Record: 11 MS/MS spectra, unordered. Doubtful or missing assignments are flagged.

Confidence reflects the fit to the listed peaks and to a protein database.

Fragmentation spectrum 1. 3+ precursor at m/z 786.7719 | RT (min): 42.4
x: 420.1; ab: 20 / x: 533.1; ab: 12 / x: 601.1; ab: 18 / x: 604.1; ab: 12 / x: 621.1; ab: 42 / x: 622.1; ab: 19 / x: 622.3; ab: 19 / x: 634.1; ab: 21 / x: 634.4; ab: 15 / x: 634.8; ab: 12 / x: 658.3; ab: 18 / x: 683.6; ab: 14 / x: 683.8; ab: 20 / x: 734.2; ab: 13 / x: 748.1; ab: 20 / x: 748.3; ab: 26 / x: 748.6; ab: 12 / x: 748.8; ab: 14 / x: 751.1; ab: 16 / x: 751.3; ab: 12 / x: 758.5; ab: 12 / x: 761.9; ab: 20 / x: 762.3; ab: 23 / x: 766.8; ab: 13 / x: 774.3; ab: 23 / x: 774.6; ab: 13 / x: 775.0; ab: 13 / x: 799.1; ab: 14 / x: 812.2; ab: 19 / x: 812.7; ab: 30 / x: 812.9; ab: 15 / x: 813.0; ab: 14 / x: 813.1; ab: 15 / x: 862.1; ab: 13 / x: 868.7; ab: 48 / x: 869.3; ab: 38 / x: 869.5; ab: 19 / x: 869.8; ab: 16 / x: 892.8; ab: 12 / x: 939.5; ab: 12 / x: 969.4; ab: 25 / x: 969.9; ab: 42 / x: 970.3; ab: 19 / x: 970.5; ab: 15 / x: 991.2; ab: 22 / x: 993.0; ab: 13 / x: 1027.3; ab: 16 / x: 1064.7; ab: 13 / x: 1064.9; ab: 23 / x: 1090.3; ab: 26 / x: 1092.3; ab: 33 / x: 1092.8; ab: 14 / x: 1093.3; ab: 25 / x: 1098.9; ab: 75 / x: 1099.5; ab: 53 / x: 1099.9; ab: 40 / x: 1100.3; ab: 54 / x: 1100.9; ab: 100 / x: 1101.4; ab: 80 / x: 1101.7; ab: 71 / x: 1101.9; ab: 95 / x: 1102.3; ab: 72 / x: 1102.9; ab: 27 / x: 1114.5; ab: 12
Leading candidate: [+304.2071]-DISTNK[+304.2071]VEQIPYGER with an M+1 precursor - almost certain
Modified residues: a TMTpro tag on the N-terminus and a TMTpro tag on K6
Cleavages seen: 9 of 14
Fragment matches:
y5 621.1
y6 734.2
y7 862.1
y8 991.2
y9 1090.3
y10 2+ 761.9
y14 2+ 969.9
b1 420.1
b2 533.1
b6 2+ 634.4
b7 2+ 683.8
b8 2+ 748.3
b9 2+ 812.7
b10 2+ 868.7
b14 2+ 1092.3
y5-NH3 604.1
y5 isotope 622.1

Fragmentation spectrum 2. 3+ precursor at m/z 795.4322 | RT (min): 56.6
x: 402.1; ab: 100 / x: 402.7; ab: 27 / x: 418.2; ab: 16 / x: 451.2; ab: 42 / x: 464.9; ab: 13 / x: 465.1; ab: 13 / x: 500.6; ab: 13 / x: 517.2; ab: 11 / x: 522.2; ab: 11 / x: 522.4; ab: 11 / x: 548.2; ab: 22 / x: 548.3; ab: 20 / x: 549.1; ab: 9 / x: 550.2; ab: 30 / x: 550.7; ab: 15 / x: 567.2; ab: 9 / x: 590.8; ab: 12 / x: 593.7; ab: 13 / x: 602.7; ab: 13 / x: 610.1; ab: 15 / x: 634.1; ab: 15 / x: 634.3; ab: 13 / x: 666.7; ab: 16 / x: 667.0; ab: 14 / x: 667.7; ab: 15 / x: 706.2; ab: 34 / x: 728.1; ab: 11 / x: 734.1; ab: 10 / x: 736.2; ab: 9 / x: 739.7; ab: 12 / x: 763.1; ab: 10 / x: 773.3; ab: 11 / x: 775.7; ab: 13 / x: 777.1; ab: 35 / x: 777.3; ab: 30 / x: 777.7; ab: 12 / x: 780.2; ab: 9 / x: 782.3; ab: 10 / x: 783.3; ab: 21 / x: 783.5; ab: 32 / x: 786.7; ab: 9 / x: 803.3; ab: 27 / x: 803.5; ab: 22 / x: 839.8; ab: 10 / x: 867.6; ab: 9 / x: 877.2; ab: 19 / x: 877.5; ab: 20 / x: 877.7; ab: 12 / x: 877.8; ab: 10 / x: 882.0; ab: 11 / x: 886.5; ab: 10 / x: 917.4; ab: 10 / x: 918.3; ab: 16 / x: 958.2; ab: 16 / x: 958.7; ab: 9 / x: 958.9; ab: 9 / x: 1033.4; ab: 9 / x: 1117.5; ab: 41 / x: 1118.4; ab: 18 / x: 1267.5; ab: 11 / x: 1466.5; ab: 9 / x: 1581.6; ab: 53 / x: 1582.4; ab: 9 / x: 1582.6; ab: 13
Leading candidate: [+304.2071]-LK[+114.0317]GEATVSFDDPPSAK[+304.2071] - highly likely
Modified residues: a TMTpro tag on the N-terminus, glutarylation on K2 and a TMTpro tag on K16
Cleavages seen: 10 of 15
Fragment matches:
y1 451.2
y2 522.2
y4 706.2
y5 803.3
y5 2+ 402.1
y6 918.3
y7 1033.4
y7 2+ 517.2
y8 2+ 590.8
y9 1267.5
y9 2+ 634.1
b1 418.2
b5 917.4
b7 1117.5
b8 2+ 602.7
b10 1466.5
b11 1581.6
b12 2+ 839.8
b8-H2O 2+ 593.7
b11-H2O 2+ 782.3
y11 2+ or b10 2+ 734.1
b7 isotope 1118.4

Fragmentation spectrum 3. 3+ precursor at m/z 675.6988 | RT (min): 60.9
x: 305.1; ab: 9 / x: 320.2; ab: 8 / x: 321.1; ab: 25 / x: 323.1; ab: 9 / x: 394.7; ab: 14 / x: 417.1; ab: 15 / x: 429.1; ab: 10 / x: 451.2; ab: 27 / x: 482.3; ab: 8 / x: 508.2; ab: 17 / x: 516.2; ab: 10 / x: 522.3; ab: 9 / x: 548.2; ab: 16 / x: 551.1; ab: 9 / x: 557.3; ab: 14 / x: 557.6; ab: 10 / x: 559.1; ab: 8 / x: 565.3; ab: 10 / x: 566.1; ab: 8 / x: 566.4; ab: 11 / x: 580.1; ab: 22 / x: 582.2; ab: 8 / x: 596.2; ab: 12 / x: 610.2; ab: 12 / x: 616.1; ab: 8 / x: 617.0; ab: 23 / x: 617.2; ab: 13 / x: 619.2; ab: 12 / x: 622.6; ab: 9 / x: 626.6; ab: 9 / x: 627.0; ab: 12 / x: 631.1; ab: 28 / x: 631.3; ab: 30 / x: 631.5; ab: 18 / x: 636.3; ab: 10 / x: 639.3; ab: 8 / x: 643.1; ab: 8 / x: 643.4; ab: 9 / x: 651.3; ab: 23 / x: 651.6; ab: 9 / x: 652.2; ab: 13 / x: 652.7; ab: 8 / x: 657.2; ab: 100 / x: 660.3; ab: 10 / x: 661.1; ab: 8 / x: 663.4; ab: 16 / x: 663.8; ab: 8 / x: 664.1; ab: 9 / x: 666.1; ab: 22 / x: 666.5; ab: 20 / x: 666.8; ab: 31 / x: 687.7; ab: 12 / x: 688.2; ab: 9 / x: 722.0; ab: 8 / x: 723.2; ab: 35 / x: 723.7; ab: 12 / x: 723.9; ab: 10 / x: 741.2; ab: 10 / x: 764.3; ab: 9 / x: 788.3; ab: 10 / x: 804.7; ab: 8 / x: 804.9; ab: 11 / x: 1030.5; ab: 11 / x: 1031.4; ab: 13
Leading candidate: [+304.2071]-IK[+114.0317]QSEQELAYLER - highly likely
Modified residues: a TMTpro tag on the N-terminus and glutarylation on K2
Cleavages seen: 6 of 12
Fragment matches:
y3 417.1
y4 580.1
y5 651.3
y6 764.3
y10 2+ 619.2
b2 660.3
b3 788.3
b3 2+ 394.7
b7 2+ 631.3
b9 2+ 723.2
b10 2+ or y12 2+ 804.7

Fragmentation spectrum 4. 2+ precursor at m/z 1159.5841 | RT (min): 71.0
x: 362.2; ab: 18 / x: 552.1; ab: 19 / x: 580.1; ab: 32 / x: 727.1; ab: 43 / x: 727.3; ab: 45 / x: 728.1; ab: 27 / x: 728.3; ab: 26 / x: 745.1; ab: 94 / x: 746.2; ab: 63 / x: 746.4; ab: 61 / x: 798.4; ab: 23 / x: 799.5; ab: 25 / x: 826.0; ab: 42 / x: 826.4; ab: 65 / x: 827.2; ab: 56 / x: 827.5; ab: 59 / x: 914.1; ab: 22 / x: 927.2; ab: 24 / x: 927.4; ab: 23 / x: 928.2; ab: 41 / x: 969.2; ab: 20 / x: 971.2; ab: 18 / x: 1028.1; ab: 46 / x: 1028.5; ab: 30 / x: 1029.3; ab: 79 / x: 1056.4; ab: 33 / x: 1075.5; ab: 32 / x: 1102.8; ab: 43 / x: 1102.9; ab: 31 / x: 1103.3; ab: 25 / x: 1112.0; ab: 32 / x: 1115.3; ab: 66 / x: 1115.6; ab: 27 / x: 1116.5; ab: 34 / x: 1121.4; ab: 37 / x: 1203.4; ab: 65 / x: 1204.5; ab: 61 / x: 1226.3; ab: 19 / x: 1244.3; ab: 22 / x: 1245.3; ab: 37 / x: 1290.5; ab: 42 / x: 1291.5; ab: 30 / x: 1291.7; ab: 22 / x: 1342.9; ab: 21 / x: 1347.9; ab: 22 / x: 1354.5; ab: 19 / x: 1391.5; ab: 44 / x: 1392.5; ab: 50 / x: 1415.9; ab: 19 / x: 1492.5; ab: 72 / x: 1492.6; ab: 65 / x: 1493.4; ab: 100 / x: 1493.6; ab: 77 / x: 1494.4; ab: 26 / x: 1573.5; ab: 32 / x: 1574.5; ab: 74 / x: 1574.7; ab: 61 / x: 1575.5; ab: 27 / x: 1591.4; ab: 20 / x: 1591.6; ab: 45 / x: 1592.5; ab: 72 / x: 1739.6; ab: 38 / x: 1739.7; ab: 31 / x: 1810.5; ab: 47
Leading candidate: [+304.2071]-GFAFVTFESPADAK[+114.0317]DAAR - highly likely
Modified residues: a TMTpro tag on the N-terminus and glutarylation on K14
Cleavages seen: 9 of 17
Fragment matches:
y6 745.1
y9 1028.1
y10 1115.3
y11 1244.3
y12 1391.5
y13 1492.5
y14 1591.6
b1 362.2
b3 580.1
b4 727.3
b5 826.4
b6 927.2
b8 1203.4
b9 1290.5
b12 1573.5
y8-NH3 914.1
y11-H2O 1226.3
b7-H2O 1056.4
a3 552.1
a5 798.4
b8 isotope 1204.5
b9 isotope 1291.5

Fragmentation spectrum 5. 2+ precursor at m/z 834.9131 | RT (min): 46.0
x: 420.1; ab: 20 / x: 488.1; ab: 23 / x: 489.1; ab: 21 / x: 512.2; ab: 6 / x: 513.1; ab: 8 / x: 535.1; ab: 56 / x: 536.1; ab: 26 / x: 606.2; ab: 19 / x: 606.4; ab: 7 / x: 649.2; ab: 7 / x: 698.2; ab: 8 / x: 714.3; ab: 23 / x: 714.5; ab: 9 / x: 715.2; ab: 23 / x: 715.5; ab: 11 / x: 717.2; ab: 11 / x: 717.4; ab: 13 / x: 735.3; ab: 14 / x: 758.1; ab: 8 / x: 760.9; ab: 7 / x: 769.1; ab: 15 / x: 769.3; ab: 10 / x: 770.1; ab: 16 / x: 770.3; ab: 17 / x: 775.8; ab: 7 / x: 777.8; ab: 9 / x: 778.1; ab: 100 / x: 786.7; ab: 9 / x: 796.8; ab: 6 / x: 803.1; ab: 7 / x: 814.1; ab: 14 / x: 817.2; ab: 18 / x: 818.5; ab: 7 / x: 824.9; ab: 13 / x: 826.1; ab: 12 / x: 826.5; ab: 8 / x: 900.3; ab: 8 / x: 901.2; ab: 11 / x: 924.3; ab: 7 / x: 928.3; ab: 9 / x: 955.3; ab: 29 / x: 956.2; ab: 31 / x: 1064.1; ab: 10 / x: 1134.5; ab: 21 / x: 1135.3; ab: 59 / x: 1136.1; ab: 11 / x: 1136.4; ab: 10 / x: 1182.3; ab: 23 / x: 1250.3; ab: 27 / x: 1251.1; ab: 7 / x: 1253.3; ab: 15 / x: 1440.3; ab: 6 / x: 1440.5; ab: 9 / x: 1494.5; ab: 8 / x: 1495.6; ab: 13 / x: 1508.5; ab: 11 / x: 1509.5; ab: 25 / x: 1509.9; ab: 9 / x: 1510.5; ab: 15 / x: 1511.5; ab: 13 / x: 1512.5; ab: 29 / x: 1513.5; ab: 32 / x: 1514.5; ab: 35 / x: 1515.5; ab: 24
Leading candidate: [+304.2071]-DDAYWPEAK[+114.0317]R - highly likely
Modified residues: a TMTpro tag on the N-terminus and glutarylation on K9
Cleavages seen: 7 of 9
Fragment matches:
y3 488.1
y5 714.3
y6 900.3
y8 1134.5
b1 420.1
b2 535.1
b3 606.2
b4 769.1
b5 955.3
b9 1494.5
b2 isotope 536.1

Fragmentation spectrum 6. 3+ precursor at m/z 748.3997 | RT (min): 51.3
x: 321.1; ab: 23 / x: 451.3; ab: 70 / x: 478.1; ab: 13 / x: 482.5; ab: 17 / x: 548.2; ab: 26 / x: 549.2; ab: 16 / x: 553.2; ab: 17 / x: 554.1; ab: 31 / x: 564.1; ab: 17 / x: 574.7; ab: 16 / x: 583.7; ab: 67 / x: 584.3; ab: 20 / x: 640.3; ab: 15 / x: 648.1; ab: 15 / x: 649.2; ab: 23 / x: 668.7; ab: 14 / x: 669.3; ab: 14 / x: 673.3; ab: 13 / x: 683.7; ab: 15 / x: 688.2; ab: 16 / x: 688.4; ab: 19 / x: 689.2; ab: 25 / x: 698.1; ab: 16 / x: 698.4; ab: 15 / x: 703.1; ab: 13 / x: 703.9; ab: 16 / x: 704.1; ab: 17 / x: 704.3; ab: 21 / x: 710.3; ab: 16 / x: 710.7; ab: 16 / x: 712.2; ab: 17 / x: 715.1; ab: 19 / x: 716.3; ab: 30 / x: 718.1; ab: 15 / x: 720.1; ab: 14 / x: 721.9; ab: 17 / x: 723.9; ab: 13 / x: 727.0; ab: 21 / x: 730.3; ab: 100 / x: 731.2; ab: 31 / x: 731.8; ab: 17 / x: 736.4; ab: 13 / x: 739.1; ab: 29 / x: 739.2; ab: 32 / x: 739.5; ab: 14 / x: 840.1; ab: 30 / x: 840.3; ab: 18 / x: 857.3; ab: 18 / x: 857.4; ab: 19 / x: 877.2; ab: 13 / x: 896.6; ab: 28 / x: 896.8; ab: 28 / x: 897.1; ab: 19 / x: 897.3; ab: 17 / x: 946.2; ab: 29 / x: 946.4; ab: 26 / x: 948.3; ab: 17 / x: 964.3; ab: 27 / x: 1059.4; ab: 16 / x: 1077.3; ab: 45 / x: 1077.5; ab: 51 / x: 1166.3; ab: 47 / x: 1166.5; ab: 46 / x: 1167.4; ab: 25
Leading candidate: [+304.2071]-ETNLDSLPLVDTHSK[+114.0317]R - less likely
Fragment matches:
y4 2+ 321.1
y6 857.4
y9 1166.5
y9 2+ 583.7
y10 2+ 640.3
y11 2+ 683.7
b3 649.2
b6 964.3
b7 1077.5
b7-H2O 1059.4
y9 isotope 1167.4

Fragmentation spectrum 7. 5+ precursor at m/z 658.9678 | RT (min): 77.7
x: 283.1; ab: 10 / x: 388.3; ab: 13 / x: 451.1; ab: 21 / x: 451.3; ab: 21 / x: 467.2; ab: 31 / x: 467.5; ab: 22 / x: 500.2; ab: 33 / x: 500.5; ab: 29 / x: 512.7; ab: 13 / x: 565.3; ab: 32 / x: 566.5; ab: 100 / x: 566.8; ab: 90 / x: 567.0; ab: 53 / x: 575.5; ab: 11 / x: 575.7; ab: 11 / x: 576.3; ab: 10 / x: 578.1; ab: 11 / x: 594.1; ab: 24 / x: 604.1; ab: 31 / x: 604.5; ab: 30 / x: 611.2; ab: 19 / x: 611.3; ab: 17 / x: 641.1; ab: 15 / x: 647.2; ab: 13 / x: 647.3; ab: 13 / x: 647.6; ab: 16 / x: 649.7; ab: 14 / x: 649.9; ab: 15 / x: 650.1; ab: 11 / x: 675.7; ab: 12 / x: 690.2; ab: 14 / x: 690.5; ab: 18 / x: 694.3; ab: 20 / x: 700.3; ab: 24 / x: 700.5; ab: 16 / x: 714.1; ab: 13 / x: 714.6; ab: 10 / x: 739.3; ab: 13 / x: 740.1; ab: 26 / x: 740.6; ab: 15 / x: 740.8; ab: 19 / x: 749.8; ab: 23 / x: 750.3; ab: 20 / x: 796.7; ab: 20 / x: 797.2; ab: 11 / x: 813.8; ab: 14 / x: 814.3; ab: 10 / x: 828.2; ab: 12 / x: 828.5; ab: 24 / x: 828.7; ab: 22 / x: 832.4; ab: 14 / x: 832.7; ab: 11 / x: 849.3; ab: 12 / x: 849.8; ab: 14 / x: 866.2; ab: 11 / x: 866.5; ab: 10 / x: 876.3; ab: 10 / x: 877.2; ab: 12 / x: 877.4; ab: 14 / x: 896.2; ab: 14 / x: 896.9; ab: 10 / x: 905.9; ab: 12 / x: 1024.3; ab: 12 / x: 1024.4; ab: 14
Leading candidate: [+304.2071]-LASYLDK[+304.2071]VQALEEANNDLENK[+304.2071] with an M+1 precursor - almost certain
Modified residues: a TMTpro tag on the N-terminus, a TMTpro tag on K7 and a TMTpro tag on K21
Cleavages seen: 9 of 20
Fragment matches:
y1 451.1
y2 565.3
y3 694.3
y10 2+ 740.6
y11 2+ 796.7
y12 2+ 832.4
b3 576.3
b4 739.3
b7 2+ 700.5

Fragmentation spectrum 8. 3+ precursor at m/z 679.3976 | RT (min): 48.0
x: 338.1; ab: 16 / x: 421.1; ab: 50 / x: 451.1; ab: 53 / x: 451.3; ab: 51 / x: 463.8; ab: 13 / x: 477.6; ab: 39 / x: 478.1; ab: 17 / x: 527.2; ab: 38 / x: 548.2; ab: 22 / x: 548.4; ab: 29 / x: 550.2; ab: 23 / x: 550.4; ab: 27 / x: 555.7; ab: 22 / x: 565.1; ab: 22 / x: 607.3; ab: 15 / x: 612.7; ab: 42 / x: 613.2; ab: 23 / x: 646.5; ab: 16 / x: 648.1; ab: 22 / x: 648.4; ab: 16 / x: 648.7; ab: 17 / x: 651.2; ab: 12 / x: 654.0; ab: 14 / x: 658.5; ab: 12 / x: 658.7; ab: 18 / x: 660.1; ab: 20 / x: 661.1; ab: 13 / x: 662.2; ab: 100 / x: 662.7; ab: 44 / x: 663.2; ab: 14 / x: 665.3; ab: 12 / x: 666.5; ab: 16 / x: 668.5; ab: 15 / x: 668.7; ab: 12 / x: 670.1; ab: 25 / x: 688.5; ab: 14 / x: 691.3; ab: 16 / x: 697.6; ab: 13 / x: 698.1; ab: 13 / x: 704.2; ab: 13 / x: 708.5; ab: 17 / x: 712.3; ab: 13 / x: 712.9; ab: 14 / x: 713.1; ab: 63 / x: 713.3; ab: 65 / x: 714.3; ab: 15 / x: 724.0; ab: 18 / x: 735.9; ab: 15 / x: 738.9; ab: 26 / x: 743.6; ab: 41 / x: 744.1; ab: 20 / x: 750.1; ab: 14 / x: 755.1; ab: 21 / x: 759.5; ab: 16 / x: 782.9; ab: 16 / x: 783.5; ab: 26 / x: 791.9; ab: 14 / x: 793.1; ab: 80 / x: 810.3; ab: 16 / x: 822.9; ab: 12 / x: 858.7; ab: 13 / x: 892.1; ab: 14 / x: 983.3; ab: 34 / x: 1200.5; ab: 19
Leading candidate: [+304.2071]-NLGDHLVGNVYVK[+304.2071] - almost certain
Modified residues: a TMTpro tag on the N-terminus and a TMTpro tag on K13
Cleavages seen: 9 of 12
Cleavage: one end was not made by the enzyme
Fragment matches:
y1 451.1
y2 550.4
y3 713.3
y5 2+ 463.8
y6 983.3
b4 704.2
b5 2+ 421.1
b6 2+ 477.6
b7 2+ 527.2
b8 2+ 555.7
b9 2+ 612.7
b10 2+ 662.2
b11 2+ 743.6
b12 2+ 793.1
y3 isotope 714.3

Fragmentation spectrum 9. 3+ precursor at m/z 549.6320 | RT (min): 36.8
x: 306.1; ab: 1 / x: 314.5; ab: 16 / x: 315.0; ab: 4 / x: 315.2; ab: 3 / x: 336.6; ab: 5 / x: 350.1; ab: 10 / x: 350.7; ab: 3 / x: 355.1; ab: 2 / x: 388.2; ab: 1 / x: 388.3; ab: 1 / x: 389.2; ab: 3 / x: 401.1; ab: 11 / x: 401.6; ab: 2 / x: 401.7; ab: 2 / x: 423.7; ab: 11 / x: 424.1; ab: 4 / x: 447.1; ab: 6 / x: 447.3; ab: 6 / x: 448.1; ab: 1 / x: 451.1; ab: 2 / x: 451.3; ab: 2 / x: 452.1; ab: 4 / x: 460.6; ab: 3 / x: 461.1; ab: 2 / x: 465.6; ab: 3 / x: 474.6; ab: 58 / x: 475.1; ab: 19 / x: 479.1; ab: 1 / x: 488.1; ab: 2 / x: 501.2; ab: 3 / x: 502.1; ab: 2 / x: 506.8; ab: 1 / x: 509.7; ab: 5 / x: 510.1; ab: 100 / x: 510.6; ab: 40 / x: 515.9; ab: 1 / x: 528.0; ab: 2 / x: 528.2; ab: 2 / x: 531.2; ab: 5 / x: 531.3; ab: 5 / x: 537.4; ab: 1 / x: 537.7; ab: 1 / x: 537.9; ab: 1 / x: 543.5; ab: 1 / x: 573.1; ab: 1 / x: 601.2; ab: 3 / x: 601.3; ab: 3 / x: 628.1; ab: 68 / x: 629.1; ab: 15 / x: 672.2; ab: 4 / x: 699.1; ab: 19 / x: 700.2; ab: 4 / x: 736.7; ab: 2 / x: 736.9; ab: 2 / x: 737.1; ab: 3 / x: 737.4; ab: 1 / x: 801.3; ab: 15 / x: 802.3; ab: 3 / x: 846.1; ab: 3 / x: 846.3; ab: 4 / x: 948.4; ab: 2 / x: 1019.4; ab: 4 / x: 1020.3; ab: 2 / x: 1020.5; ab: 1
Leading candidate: [+304.2071]-AAPGAEFAPNK[+114.0317]R - highly likely
Modified residues: a TMTpro tag on the N-terminus and glutarylation on K11
Cleavages seen: 8 of 11
Fragment matches:
y3 531.2
y4 628.1
y4 2+ 314.5
y5 699.1
y5 2+ 350.1
y6 846.3
y6 2+ 423.7
y7 2+ 488.1
b2 447.3
b4 601.2
b5 672.2
b6 801.3
b7 948.4
b7 2+ 474.6
b8 1019.4
b8 2+ 510.1
b11 2+ 736.7
b6 2+ or y10 3+ 401.1
b2 isotope 448.1
y4 isotope 629.1
y5 isotope 700.2
b6 isotope 802.3
b8 isotope 1020.3

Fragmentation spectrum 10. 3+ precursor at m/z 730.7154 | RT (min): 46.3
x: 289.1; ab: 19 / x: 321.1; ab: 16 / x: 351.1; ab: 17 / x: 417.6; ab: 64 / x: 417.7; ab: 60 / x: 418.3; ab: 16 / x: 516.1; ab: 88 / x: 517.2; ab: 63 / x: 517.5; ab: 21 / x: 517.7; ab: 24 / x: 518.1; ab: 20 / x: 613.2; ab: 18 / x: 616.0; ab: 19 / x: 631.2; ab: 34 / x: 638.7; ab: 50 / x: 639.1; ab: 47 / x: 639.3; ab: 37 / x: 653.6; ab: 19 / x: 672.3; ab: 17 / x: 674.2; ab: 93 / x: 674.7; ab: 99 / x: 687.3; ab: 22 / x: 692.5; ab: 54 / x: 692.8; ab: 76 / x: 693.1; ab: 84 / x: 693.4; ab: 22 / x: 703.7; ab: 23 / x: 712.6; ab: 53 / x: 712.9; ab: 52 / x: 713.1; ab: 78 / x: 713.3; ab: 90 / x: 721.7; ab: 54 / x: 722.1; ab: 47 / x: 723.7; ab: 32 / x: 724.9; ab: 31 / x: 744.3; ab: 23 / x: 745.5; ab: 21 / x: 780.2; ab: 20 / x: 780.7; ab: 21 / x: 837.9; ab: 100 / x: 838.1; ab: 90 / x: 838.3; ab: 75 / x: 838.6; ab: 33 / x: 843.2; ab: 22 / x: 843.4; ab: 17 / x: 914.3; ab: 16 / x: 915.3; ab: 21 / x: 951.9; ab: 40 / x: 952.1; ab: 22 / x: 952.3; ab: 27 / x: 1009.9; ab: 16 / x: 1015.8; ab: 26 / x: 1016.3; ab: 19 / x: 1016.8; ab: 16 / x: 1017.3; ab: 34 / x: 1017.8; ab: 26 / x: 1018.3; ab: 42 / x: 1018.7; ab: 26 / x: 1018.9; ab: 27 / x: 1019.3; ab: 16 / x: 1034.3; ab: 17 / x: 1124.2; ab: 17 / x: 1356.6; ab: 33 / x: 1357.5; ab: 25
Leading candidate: [+304.2071]-REEDAEK[+114.0317]AVIDLNNR - highly likely
Modified residues: a TMTpro tag on the N-terminus and glutarylation on K7
Cleavages seen: 8 of 14
Fragment matches:
y2 289.1
y4 516.1
y5 631.2
y6 744.3
y7 843.4
y8 914.3
y11 1356.6
b4 2+ 417.7
b6 2+ 517.7
b7 2+ 638.7
b8 2+ 674.7
b9 2+ 723.7
b10 2+ 780.7
b11 2+ 837.9
b13 2+ 951.9
p-H2O 3+ 724.9
y11 isotope 1357.5

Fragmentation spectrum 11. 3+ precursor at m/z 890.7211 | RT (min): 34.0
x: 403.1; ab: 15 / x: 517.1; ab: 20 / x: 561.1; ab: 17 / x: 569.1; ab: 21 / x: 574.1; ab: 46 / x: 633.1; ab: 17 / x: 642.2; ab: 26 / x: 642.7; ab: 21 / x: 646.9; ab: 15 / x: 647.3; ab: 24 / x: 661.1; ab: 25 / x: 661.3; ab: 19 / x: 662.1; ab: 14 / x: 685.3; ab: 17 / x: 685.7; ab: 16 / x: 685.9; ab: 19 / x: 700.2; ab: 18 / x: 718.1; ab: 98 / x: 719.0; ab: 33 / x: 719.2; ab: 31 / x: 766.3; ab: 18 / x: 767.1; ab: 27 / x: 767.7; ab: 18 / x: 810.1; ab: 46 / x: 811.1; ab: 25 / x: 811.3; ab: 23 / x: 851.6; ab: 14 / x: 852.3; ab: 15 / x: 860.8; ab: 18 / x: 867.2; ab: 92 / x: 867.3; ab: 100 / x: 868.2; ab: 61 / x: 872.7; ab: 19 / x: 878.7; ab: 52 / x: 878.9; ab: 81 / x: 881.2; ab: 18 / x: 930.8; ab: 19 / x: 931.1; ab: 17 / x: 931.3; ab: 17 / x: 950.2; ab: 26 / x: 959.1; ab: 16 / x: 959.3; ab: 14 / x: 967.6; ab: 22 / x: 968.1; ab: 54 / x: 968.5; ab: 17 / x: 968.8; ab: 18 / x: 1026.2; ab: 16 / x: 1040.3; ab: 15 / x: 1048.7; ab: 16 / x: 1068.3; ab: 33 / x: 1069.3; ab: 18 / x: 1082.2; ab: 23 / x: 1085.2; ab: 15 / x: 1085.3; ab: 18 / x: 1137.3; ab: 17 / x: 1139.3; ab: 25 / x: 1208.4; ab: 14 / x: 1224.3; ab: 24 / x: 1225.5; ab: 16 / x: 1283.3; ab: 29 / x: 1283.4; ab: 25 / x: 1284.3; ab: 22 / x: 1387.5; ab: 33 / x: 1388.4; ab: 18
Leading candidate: [+304.2071]-GGGGGGYGS[-18.0106]GGSSYGSGGGSYGSGGGGGGGR - about even; else [+304.2071]-GGGGGGYGSGGS[-18.0106]SYGSGGGSYGSGGGGGGGR - less likely; else [+304.2071]-GGGGGGYGSGGSS[-18.0106]YGSGGGSYGSGGGGGGGR - less likely; else [+304.2071]-GGGGGGYGSGGSSYGS[-18.0106]GGGSYGSGGGGGGGR - less likely
The fragments leave the site open.
Fragment matches for the leading candidate:
y5 403.1
y7 517.1
y8 574.1
y9 661.1
y10 718.1
y11 881.2
y12 968.1
y14 1082.2
y15 1139.3
y17 1283.3
y17 2+ 642.2
y19 2+ 767.1
y24 2+ 930.8
b6 647.3
b7 810.1
b8 867.3
b12 1137.3
b13 1224.3
b14 1387.5
b16 2+ 766.3
b19 2+ 851.6
b23 2+ 1048.7
y10-H2O 700.2
y12-H2O 950.2
b24-H2O 2+ 1068.3
y10 isotope 719.0
b7 isotope 811.1
b8 isotope 868.2
b13 isotope 1225.5
b14 isotope 1388.4

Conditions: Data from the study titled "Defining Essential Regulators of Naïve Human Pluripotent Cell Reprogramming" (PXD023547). Species: Homo sapiens. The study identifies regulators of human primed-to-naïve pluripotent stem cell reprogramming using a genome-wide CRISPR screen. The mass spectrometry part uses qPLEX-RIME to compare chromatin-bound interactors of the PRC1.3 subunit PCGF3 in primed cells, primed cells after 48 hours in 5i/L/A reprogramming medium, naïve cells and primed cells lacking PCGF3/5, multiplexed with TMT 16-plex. The proteins underwent trypsin digestion. Peptides were fragmented with CID and the spectra were recorded on Orbitrap Fusion Lumos. Fragments were measured at unit resolution, so match them within 0.5 m/z.